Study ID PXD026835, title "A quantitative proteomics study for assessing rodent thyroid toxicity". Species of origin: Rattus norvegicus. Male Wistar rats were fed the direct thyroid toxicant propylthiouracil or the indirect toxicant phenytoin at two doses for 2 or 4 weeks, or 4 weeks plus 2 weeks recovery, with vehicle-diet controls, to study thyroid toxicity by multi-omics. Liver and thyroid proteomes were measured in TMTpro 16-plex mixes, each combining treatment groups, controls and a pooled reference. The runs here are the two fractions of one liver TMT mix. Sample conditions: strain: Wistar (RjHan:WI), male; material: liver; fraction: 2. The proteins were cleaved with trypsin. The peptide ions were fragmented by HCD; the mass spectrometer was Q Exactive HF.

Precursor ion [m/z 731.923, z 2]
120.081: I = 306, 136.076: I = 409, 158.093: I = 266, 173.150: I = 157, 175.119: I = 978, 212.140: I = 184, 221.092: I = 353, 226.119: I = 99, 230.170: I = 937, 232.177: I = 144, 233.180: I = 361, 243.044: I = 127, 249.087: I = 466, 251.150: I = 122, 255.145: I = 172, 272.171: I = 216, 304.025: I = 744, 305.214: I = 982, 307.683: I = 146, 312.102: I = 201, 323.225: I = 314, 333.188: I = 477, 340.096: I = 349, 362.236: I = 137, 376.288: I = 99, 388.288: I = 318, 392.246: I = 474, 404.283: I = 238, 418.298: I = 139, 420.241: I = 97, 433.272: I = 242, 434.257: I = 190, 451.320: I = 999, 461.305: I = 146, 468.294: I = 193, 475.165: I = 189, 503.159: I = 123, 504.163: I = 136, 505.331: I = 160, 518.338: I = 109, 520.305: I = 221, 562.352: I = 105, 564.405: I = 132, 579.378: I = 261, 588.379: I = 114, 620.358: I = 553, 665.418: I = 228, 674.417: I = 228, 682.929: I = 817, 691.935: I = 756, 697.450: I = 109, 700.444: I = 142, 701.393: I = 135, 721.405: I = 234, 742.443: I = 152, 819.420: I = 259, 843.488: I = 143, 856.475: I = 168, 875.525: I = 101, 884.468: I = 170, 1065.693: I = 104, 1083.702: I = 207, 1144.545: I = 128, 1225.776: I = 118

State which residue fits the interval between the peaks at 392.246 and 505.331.
Gap 113.085: leucine or isoleucine (L/I), residue mass 113.084.

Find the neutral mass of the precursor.
Result 1461.831 Da; calc: (m/z − 1.00728) × 2.

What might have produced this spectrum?
#1 [TMTpro]-SLDTYQK[TMTpro], almost certain

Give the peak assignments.
136.076 is immonium Y; 305.214 is whole tag; 392.246 is b1; 451.320 is y1; 505.331 is b2; 562.352 is y2-NH3; 579.378 is y2; 620.358 is b3; 721.405 is b4; 742.443 is y3; 843.488 is y4; 856.475 is a5; 884.468 is b5

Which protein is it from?
Ac2-233 (Igtp, Q7TPJ1), residues 822 to 828 (not unique: other genes encoding it, 1).

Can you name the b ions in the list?
b1, b2, b3, b4 and b5.